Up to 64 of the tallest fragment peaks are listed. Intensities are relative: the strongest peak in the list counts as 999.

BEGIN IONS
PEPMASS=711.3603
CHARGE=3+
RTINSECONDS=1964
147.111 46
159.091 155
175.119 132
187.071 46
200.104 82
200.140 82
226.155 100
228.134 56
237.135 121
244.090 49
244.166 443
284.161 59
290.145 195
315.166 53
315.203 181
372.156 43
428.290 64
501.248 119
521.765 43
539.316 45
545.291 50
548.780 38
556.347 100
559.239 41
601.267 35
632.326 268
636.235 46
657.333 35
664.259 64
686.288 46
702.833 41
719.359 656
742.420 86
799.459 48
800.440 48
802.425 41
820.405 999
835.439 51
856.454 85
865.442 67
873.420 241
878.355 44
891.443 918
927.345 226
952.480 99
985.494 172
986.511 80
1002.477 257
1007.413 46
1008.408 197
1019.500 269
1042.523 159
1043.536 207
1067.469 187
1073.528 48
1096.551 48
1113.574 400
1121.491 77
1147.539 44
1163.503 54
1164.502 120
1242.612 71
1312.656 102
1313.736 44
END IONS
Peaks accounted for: y1 +K 147.111, y2 +P 244.166, y3 +A 315.203, y5 +TE 545.291, y6 +S 632.326, y7 +S 719.359, y8 +T 820.405, y9 +A 891.443, y10 +Q 1019.500, y12 +GA 1147.539, y20^2 1002.477, b4 428.290, b5 +Q 556.347, b6 +W 742.420, b7 +G 799.459, b8 +G 856.454, b9 +E 985.494, b10 +G 1042.523, b10^2 521.765, b11 +A 1113.574, b13 +QA 1312.656, y2-H2O 226.155, y9-H2O 873.420, y10-H2O^2 501.248, y11-NH3 1073.528, b5-NH3 539.316, b11-NH3 1096.551, b11-NH3^2 548.780, int GE 187.071, int AQ 200.104, int VQ-CO 200.140, int VQ 228.134, int GGE 244.090, int SVQ 315.166, W immonium 159.091, b10 13C 1043.536
Leading candidate: KISVQWGGEGAQATSSTEAPK, probability 0.99
Modified residues: none; Calculated monoisotopic mass: 2131.0546 Da; Precursor error: +2.1 ppm; Backbone bonds with an ion: 17 of 20; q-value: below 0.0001; Protein: fumarate reductase (NADH) (SMACR_05782, A0A8S8ZKZ3); Species: Sordaria macrospora; Measured neutral mass: 2131.059 Da; Specificity: one end was not made by the enzyme

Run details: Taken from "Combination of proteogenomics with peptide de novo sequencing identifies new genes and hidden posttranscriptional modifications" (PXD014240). The sample is from Sordaria macrospora. The proteins had been digested by trypsin.